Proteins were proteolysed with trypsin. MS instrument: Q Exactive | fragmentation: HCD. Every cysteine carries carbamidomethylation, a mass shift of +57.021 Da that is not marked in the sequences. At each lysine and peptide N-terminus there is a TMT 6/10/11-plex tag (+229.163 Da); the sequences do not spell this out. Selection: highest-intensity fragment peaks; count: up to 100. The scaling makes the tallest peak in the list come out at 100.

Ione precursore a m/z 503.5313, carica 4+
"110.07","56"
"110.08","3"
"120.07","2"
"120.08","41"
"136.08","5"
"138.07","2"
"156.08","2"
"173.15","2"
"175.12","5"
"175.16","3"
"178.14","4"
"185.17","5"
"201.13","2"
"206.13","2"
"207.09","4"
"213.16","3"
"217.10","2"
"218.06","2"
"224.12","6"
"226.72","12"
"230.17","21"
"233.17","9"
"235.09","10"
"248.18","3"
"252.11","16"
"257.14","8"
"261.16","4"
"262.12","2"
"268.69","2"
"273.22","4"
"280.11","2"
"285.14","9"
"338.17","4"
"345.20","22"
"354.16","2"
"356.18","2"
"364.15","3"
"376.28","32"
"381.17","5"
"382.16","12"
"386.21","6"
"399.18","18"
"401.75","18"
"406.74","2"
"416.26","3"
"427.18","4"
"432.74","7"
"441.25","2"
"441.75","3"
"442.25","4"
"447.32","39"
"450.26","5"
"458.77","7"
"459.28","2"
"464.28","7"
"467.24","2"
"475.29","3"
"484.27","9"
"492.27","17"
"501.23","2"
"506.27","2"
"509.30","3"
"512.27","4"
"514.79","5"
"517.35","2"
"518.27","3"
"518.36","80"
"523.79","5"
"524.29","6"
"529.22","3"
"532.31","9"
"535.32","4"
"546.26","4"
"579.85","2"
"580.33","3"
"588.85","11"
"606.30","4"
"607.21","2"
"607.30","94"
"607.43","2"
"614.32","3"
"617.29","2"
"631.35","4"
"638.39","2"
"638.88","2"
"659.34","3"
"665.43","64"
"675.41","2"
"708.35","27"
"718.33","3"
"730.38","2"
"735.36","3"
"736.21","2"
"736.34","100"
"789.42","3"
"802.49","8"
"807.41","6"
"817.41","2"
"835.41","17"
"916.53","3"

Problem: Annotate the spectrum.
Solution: {"376.28": "y1", "447.32": "y2", "518.36": "y3", "665.43": "y4", "802.49": "y5", "401.75": "y5^2", "916.53": "y6", "458.77": "y6^2", "532.31": "y7^2", "588.85": "y8^2", "345.20": "b1", "492.27": "b2", "607.30": "b3", "736.34": "b4", "835.41": "b5", "450.26": "y6-17^2", "523.79": "y7-17^2", "580.33": "y8-17^2", "718.33": "b4-18", "817.41": "b5-18", "464.28": "a2", "708.35": "a4", "807.41": "a5", "185.17": "internal VL-28", "213.16": "internal VL", "224.12": "internal NH-28", "233.17": "internal LF-28", "252.11": "internal NH", "257.14": "internal HF-28", "261.16": "internal LF", "262.12": "internal FN", "285.14": "internal HF", "356.18": "internal HFA", "399.18": "internal FNH", "512.27": "internal LFNH", "546.26": "internal FNHF", "110.07": "imm H", "120.08": "imm F", "230.17": "cleaved tag", "524.29": "y7-17^2 iso1"}

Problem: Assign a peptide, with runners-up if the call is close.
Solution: DFDEVLFNHFAAK
Confidence: 99%